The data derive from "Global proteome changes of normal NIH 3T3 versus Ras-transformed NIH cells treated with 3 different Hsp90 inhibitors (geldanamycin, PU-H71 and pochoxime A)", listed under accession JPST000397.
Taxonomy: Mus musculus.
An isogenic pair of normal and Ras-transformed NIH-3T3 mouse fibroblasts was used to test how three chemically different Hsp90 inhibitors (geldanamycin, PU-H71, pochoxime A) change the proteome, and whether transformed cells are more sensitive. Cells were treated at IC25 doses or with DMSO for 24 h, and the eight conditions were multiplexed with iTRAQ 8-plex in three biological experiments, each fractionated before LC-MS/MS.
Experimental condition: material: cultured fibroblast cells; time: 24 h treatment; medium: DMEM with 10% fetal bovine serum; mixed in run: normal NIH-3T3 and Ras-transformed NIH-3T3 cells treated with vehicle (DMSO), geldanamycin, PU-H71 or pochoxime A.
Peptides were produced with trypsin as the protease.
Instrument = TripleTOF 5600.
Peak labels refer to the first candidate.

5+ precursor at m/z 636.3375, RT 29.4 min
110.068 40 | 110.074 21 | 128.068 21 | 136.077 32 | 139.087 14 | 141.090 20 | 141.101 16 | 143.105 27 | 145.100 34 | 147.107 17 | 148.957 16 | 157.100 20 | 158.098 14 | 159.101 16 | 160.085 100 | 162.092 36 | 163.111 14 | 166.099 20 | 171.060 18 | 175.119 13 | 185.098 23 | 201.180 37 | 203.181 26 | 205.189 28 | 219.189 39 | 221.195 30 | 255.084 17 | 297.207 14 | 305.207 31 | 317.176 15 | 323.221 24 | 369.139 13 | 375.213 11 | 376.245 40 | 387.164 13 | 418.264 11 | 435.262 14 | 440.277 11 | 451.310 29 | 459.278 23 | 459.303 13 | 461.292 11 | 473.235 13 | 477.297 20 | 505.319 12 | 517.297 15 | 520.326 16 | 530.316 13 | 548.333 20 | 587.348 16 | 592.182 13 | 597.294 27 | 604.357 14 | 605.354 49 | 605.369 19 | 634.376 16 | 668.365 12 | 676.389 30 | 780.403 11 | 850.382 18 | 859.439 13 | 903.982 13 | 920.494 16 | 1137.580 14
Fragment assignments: 451.310 y1; 920.494 y5; 903.982 y12^2; 376.245 b1; 477.297 b2; 548.333 b3; 605.354 b4; 676.389 b5; 459.278 b2-H2O; 530.316 b3-H2O; 587.348 b4-H2O; 136.077 imm(Y)
Rank 1: (itraq8)-ATAGAPPDSSLVTYELHSRPEQDK(itraq8) (probable)
PTMs: an iTRAQ 8-plex tag on the N-terminus and an iTRAQ 8-plex tag on K24
Chemical formula: C124[13C]14H221N37[15N]2O46
Monoisotopic mass: 3176.6563 Da
Precursor error: -1.6 ppm
Matched intensity: 22%
Bonds covered: 8 of 23
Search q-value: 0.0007
Residues the ladder does not order: P6-V12, T13-R19, P20-D23